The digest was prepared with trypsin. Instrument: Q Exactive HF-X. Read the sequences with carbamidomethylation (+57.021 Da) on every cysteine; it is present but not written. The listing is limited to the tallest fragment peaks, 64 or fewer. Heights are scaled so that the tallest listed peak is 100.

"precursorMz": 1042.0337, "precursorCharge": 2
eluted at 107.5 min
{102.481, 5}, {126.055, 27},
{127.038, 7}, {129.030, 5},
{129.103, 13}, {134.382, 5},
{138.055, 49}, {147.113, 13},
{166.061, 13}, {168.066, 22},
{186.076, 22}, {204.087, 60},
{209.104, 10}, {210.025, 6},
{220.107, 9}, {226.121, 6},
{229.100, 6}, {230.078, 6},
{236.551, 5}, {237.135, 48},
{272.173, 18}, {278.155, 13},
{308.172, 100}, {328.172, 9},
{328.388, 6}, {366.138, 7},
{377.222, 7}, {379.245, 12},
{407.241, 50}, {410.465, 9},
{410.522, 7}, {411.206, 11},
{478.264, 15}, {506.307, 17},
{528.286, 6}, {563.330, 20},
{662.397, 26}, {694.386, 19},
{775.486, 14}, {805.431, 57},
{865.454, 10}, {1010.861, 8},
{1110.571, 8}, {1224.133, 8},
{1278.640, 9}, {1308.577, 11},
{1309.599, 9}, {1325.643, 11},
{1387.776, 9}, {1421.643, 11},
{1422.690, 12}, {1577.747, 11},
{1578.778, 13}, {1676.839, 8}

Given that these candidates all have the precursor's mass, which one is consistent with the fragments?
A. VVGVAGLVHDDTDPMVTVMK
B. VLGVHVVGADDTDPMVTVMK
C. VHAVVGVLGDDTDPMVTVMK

Best fit: C

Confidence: firm, 99%
Ions assigned:
ion	m/z
y1-H2O	129.103
y1	147.113
internal-HA	209.104
internal-PM	229.100
b2	237.135
y2	278.155
b3	308.172
internal-PMV	328.172
y3	377.222
a4	379.245
b4	407.241
y4	478.264
b5	506.307
internal-PMVTV	528.286
b6	563.330
b7	662.397
b8	775.486
y7	805.431
b13	1278.640
y12	1308.577
y13	1421.643
y15	1577.747
y16	1676.839